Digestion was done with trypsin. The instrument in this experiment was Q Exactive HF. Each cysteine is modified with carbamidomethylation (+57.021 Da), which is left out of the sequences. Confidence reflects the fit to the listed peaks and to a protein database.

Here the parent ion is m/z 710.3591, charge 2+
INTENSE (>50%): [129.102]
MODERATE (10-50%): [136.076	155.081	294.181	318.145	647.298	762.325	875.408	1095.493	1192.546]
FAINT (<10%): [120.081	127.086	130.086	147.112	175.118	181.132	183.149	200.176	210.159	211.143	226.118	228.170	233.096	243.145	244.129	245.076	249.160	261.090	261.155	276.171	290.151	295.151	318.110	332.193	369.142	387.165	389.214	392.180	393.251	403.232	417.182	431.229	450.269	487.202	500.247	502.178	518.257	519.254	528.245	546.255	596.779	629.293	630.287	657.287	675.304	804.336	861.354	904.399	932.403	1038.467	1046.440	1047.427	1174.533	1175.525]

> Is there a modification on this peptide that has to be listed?
No.

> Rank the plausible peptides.
KVPGYLDEEGANK - confident, 99%

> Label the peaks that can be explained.
y1 (147.112), y2 (261.155), y3 (332.193), y4 (389.214), y5 (518.257), y6 (647.298), y7 (762.325), y8 (875.408), y9 (1038.467), y10 (1095.493), y11 (1192.546), y11^2+ (596.779), b2 (228.170), y1-H2O (129.102), y1-NH3 (130.086), y2-H2O (243.145), y2-NH3 (244.129), y5-H2O (500.247), y6-H2O (629.293), y11-H2O (1174.533), y11-NH3 (1175.525), b2-H2O (210.159), b2-NH3 (211.143), a2 (200.176), internal-PGY (318.145), internal-YLD (392.180), internal-PGYL (431.229), internal-LDEE (487.202), internal-PGYLD (546.255), immonium Y (136.076)

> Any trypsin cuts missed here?
Yes: after K1 (1 in all).

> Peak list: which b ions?
b2.

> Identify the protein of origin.
Glucose-6-phosphate 1-dehydrogenase (zwf, B4EVU4, Proteus mirabilis), residues 297 to 309.